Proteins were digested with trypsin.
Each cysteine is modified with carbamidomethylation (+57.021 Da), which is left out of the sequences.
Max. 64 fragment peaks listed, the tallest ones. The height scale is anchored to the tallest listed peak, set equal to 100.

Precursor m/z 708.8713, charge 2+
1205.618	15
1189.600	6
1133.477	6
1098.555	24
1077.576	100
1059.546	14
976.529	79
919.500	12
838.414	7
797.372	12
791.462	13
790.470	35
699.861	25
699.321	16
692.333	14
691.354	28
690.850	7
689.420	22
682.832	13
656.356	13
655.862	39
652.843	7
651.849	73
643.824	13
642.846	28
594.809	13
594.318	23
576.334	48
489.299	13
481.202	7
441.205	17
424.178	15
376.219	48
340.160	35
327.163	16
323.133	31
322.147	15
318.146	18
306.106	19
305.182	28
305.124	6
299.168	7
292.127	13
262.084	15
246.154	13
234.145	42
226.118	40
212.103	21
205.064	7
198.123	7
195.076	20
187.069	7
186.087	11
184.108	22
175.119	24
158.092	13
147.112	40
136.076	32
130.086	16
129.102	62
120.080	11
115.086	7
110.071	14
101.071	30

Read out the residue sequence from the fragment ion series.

Charge 2+ and m/z 708.8713 put the neutral mass of the precursor at 1415.728 Da.

The y-ion series, read from the C-terminus, with a start of 19.018 (water plus a proton):
y1 147.112: +128.094 = K
y2 234.145: +87.033 = S
y3 305.182: +71.037 = A
y4 376.219: +71.037 = A
y5 489.299: +113.080 = L/I
y6 576.334: +87.035 = S
y7 689.420: +113.086 = L/I
y8 790.470: +101.050 = T
y9 919.500: +129.030 = E
y10 976.529: +57.029 = G
y11 1077.576: +101.047 = T
y12 1205.618: +128.042 = Q
Remainder from the last y ion to MH+: 211.12 = an open gap

Reading the b ions from the N-terminus, with a proton (1.007) as the start:
b2 212.103: +211.096 = tentatively N + P, order unknown
b3 340.160: +128.057 = Q
b4 441.205: +101.045 = T

Sequence with mass gaps: <gap 211.096>QTGETLSLAASK. Any L could be I.

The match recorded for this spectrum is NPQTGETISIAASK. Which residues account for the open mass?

- NP: calculated 211.096, observed 211.096
Calculated mass 1415.726 Da; observed 1415.728 Da.

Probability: 99%
Peak labels:
- Q immonium, 101.07
- y1-H2O, 129.10
- y1-NH3, 130.09
- y1, 147.11
- a2, 184.11
- internal GE, 187.07
- b2-NH3, 195.08
- internal PQ-CO, 198.12
- b2, 212.10
- internal PQ, 226.12
- y2, 234.15
- y3, 305.18
- b3-H2O, 322.15
- b3-NH3, 323.13
- internal PQT, 327.16
- b3, 340.16
- y4, 376.22
- b4-NH3, 424.18
- b4, 441.21
- b5-NH3, 481.20
- y5, 489.30
- y6, 576.33
- y12-H2O²⁺, 594.32
- y12-NH3²⁺, 594.81
- y13-H2O²⁺, 642.85
- y13²⁺, 651.85
- y7, 689.42
- prec-H2O²⁺, 699.86
- y8, 790.47
- y9, 919.50
- y10, 976.53
- y11, 1077.58
- y12, 1205.62